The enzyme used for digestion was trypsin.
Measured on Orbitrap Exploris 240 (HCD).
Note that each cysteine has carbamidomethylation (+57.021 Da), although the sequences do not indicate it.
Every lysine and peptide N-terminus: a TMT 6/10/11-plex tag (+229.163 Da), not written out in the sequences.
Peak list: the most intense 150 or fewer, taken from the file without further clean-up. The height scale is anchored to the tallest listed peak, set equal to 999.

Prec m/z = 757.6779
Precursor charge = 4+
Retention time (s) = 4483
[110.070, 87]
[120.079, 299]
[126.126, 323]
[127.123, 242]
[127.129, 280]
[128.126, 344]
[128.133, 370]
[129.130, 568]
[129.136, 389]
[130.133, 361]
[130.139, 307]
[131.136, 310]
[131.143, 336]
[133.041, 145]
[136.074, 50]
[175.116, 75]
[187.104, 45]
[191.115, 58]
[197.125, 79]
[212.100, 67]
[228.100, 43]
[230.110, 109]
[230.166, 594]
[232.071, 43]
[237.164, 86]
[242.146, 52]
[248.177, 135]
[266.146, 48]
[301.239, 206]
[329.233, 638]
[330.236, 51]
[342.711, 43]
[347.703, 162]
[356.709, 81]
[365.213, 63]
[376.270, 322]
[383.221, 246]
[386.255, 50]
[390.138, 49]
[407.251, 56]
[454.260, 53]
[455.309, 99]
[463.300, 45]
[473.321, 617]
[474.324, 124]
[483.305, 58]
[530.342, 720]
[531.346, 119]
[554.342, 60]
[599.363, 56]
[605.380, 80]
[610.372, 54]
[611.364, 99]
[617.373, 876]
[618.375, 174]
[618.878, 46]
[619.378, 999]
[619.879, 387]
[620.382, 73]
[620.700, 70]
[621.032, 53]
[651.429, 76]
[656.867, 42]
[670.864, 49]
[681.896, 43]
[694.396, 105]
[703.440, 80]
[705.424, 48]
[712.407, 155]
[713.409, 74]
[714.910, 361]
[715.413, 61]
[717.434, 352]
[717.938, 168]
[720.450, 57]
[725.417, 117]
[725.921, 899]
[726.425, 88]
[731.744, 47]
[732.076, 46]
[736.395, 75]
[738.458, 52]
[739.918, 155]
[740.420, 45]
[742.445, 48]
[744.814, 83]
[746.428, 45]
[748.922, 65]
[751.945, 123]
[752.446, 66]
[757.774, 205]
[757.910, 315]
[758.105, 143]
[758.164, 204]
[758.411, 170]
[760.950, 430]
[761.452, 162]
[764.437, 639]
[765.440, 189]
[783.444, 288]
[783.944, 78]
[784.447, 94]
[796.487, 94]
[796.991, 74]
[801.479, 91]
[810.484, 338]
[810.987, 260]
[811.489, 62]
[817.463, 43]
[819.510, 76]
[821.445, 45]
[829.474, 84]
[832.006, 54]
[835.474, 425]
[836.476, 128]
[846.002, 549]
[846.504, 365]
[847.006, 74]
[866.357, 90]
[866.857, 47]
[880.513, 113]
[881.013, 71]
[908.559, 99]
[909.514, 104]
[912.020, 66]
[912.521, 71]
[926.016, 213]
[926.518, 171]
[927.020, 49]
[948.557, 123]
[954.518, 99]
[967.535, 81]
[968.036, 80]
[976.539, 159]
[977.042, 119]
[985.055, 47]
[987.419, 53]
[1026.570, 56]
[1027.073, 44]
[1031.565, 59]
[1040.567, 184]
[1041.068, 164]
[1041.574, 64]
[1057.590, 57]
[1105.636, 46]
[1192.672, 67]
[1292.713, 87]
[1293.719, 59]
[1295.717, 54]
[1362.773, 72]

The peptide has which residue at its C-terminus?
Lysine, i.e. K.

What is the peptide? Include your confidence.
VPGAGTAPKPVSVACTQLAFSGPK
Reliability: near certain, 99%

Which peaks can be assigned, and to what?
imm F (120.079), tag reporter (126.126), tag reporter (127.123), tag reporter (127.129), tag reporter (128.126), tag reporter (128.133), tag reporter (129.130), tag reporter (129.136), tag reporter (130.133), tag reporter (130.139), tag reporter (131.136), tag reporter (131.143), imm C(cam) (133.041), VS internal (187.104), PV internal (197.125), TQ-H2O internal (212.100), TQ internal (230.110), cleaved tag (230.166), AC internal (232.071), y2++ (237.164), QL internal (242.146), a1 (301.239), b1 (329.233), b1 M+1 (330.236), y1 (376.270), PVSV internal (383.221), CTQ internal (390.138), PVSVA internal (454.260), a3 (455.309), y2 (473.321), y2 M+1 (474.324), b3 (483.305), y3 (530.342), y3 M+1 (531.346), b4 (554.342), y4-H2O (599.363), b9-H2O++ (610.372), b5 (611.364), y4 (617.373), y4 M+1 (618.375), b9++ (619.378), b9++ M+1 (619.879), b9++ M+2 (620.382), PKPV internal (651.429), b6-H2O (694.396), b6 (712.407), b6 M+1 (713.409), b11++ (717.434), b11++ M+1 (717.938), PKPVS internal (738.458), y5-H2O (746.428), b12-H2O++ (751.945), b12-H2O++ M+1 (752.446), b12++ (760.950), b12++ M+1 (761.452), y5 (764.437), y5 M+1 (765.440), b7 (783.444), b7 M+1 (784.447), b13-H2O++ (801.479), b13++ (810.484), b13++ M+1 (810.987), b13++ M+2 (811.489), y6-H2O (817.463), y6 (835.474), y6 M+1 (836.476), b14++ (846.002), b14++ M+1 (846.504), b14++ M+2 (847.006), b15++ (926.016), b15++ M+1 (926.518), b15++ M+2 (927.020), y7 (948.557), b16-H2O++ (967.535), b16-H2O++ M+1 (968.036), b16++ (976.539), b16++ M+1 (977.042), b17-H2O++ (1031.565), b17++ (1040.567), b17++ M+1 (1041.068), b17++ M+2 (1041.574)

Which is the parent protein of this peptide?
Caskin-2 (Caskin2, Q8VHK1), residues 1094 to 1117.

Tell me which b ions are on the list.
b1, b3, b4, b5, b6, b7, b9, b11, b12, b13, b14, b15, b16 and b17.